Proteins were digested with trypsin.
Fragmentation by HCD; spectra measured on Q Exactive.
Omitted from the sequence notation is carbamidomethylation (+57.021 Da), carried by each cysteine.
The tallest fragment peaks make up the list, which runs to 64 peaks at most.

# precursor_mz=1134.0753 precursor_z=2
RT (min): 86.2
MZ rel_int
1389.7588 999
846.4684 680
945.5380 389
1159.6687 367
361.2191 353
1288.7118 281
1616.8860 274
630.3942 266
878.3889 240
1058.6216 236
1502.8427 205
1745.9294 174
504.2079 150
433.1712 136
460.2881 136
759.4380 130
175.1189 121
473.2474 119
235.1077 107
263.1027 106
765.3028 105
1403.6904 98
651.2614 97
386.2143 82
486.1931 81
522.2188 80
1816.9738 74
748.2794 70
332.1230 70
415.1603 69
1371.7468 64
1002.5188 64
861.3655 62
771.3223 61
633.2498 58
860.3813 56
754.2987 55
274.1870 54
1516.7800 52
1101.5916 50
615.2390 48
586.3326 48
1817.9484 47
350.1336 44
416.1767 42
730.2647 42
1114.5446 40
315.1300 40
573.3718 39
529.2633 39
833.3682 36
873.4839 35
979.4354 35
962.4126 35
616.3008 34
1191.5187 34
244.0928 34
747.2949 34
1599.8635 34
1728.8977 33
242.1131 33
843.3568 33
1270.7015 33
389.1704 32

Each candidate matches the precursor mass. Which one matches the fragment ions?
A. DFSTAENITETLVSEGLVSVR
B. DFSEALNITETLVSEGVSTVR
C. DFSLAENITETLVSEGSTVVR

A.

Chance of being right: 0.99
Marked peaks: y1+ (175.1189); y2+ (274.1870); y3+ (361.2191); y4+ (460.2881); y5+ (573.3718); y6+ (630.3942); y7+ (759.4380); y8+ (846.4684); y9+ (945.5380); y10+ (1058.6216); y11+ (1159.6687); y12+ (1288.7118); y13+ (1389.7588); y14+ (1502.8427); y15+ (1616.8860); y16+ (1745.9294); y17+ (1816.9738); b2+ (263.1027); b3+ (350.1336); b5+ (522.2188); b6+ (651.2614); b7+ (765.3028); b8+ (878.3889); b9+ (979.4354); y12-H2O+ (1270.7015); y13-H2O+ (1371.7468); y15-NH3+ (1599.8635); y16-NH3+ (1728.8977); b3-H2O+ (332.1230); b4-H2O+ (433.1712); b5-H2O+ (504.2079); b6-H2O+ (633.2498); b7-H2O+ (747.2949); b7-NH3+ (748.2794); b8-H2O+ (860.3813); b8-NH3+ (861.3655); b9-NH3+ (962.4126); b11-H2O+ (1191.5187); a2+ (235.1077); int. AEN (315.1300); int. TAEN (416.1767)
Further peaks fit a co-eluting peptide: NEQGQDVPLTEM[Oxidation]EGINILGNMVESSILSPNR, 3+, precursor 1134.22. Ions: b2+ (244.0928); y3+ (386.2143); y4+ (473.2474); y5+ (586.3326); b7+ (771.3223); y8+ (873.4839); y9+ (1002.5188); y10+ (1101.5916); y13+ (1403.6904); y14+ (1516.7800)